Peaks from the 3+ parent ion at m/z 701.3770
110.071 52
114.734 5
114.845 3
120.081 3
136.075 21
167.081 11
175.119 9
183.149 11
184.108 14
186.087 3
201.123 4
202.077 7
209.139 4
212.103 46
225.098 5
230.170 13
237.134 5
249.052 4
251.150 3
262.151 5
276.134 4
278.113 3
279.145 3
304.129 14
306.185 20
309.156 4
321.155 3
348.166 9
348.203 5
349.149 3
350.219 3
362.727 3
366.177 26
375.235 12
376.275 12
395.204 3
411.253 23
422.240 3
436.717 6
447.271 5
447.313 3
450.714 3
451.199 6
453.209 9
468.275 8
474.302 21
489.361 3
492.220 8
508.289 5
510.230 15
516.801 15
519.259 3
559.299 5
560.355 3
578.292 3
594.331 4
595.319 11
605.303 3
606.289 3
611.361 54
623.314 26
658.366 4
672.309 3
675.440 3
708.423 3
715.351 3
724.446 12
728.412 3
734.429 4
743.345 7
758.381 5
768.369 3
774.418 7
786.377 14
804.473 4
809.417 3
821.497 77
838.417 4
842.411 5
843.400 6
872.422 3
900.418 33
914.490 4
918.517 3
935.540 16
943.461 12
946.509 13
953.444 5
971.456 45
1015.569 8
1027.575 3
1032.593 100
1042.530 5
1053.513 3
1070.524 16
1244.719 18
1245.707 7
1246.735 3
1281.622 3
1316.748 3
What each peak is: 175.119 (y_1) | 262.151 (y_2) | 375.235 (y_3) | 474.302 (y_4) | 611.361 (y_5) | 306.185 (y_5(2+)) | 724.446 (y_6) | 362.727 (y_6(2+)) | 821.497 (y_7) | 411.253 (y_7(2+)) | 935.540 (y_8) | 468.275 (y_8(2+)) | 1032.593 (y_9) | 516.801 (y_9(2+)) | 1316.748 (y_13) | 366.177 (b_3) | 453.209 (b_4) | 510.230 (b_5) | 623.314 (b_6) | 786.377 (b_7) | 843.400 (b_8) | 900.418 (b_9) | 450.714 (b_9(2+)) | 971.456 (b_10) | 1070.524 (b_11) | 1281.622 (b_13) | 594.331 (y_5-NH3) | 804.473 (y_7-NH3) | 918.517 (y_8-NH3) | 1015.569 (y_9-NH3) | 508.289 (y_9-NH3(2+)) | 348.166 (b_3-H2O) | 492.220 (b_5-H2O) | 605.303 (b_6-H2O) | 768.369 (b_7-H2O) | 953.444 (b_10-H2O) | 201.123 (a_2) | 595.319 (a_6) | 758.381 (a_7) | 872.422 (a_9) | 943.461 (a_10) | 1042.530 (a_11) | 184.108 (internal-PN-CO) | 186.087 (internal-GGA) | 209.139 (internal-HV-CO) | 212.103 (internal-PN) | 225.098 (internal-HS) | 237.134 (internal-HV) | 251.150 (internal-LH) | 278.113 (internal-YGG) | 309.156 (internal-PNP) | 348.203 (internal-PIH) | 349.149 (internal-YGGA) | 350.219 (internal-IHV) | 395.204 (internal-LHSG) | 422.240 (internal-PNPI) | 447.271 (internal-PIHV) | 559.299 (internal-PNPIH) | 560.355 (internal-PIHVL) | 658.366 (internal-PNPIHV) | 110.071 (immonium H) | 136.075 (immonium Y)
Suggested sequence: DLHSGLYGGAVPNPIHVLSR
Assignment confidence: confident
Not ruled out: none in contention
Theoretical neutral mass: 2101.1069 Da
Precursor error: +1.1 ppm
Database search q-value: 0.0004
Residues whose order the peaks leave open: D1-H3

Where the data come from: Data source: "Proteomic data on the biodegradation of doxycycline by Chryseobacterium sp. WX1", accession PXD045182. Origin (species): Chryseobacterium sp. P567. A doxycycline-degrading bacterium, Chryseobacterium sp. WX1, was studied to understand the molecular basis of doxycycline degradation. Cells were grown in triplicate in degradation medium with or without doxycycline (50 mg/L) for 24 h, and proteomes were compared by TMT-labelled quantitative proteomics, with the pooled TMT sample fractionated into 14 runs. The sample: strain: WX1; material: cells; time: 24 h; medium: doxycycline degradation medium. The proteins had been digested by trypsin. Spectra from Orbitrap Exploris 480, fragmentation method HCD.